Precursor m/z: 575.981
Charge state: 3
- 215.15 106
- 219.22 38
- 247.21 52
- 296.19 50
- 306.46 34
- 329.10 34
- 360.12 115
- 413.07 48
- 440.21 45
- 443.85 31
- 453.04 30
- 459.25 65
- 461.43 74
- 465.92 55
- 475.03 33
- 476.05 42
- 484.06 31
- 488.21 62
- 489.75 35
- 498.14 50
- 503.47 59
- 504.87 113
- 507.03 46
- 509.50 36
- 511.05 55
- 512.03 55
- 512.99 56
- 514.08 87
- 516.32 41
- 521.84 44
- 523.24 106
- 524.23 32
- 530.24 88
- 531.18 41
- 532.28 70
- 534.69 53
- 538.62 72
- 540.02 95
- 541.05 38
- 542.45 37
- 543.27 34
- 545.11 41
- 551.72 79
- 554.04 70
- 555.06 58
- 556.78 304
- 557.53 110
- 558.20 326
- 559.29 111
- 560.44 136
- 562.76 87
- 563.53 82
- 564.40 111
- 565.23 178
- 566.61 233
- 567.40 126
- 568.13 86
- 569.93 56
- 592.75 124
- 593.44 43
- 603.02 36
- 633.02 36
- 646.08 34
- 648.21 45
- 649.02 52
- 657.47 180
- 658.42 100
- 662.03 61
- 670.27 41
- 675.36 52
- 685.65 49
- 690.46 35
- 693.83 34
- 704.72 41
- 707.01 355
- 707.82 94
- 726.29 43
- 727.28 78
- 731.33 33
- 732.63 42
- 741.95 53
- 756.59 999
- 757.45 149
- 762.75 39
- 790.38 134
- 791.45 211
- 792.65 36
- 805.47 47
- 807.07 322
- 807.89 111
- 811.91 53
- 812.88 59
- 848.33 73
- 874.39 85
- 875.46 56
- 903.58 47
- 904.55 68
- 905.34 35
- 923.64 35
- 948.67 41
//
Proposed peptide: ITVVEGANHFLQLER [0.99]
Elemental formula: C77H124N22O23 | Theoretical neutral mass: 1724.9210 Da | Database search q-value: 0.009 | Protein match: soluble epoxide hydrolase (KP509_38G056900, A0A8T2Q4W1) | Position in protein: 281-295 | Stretches of unproven order: A7-H9, F10-R15
Labelled peaks: 215.15 -> b2, 504.87 -> y13³⁺, 542.45 -> b5, 564.40 -> y9²⁺, 592.75 -> y10²⁺, 657.47 -> y11²⁺, 707.01 -> y12²⁺, 756.59 -> y13²⁺, 805.47 -> y6, 807.07 -> y14²⁺

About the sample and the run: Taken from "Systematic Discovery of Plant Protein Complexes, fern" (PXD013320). The sample analysed here came from Ceratopteris richardii. Conditions of this sample: run type: fraction series; material: frond extract; extract: native extract, size exclusion chromatography. The proteins had been digested by trypsin. The instrument was Orbitrap Fusion. Fragments were measured at unit resolution, so match them within 0.5 m/z.